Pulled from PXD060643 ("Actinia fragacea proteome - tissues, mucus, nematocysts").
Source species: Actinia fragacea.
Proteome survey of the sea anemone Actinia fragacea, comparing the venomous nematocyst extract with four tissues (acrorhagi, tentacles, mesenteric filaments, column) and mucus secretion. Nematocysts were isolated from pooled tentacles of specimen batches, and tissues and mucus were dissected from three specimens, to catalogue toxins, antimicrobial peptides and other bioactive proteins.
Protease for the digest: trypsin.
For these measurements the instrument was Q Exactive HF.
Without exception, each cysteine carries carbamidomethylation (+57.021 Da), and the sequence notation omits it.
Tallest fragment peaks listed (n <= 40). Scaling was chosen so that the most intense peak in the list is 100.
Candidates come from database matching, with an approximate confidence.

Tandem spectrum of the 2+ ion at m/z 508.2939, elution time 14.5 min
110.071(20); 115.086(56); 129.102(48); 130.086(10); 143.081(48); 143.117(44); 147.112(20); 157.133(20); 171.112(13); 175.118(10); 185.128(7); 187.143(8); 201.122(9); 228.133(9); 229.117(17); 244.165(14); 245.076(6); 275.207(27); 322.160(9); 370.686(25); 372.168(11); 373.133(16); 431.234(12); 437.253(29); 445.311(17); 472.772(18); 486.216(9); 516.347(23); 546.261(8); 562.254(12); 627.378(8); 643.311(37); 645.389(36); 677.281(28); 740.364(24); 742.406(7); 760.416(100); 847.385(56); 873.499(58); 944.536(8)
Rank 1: AALDEAGIKK
Probability correct: 0.99
Formula: C44H78N12O15
Precursor error: +2.2 ppm
Matched intensity: 69%
Cleavages seen: 8 of 9
Measured neutral mass: 1014.573 Da
Order not fixed by the main ion series: G7-I8
Interpreted peaks:
115.09  a2
129.10  y1-H2O
130.09  y1-NH3
143.08  b2
143.12  int(GI-CO)
147.11  y1
157.13  int(AL-CO)
171.11  int(GI)
185.13  int(AL)
201.12  int(LD-CO)
229.12  int(LD)
245.08  int(DE)
275.21  y2
373.13  int(DEAG)
437.25  y8++
445.31  y4
472.77  y9++
516.35  y5
627.38  y6-H2O
645.39  y6
742.41  y7-H2O
760.42  y7
873.50  y8
944.54  y9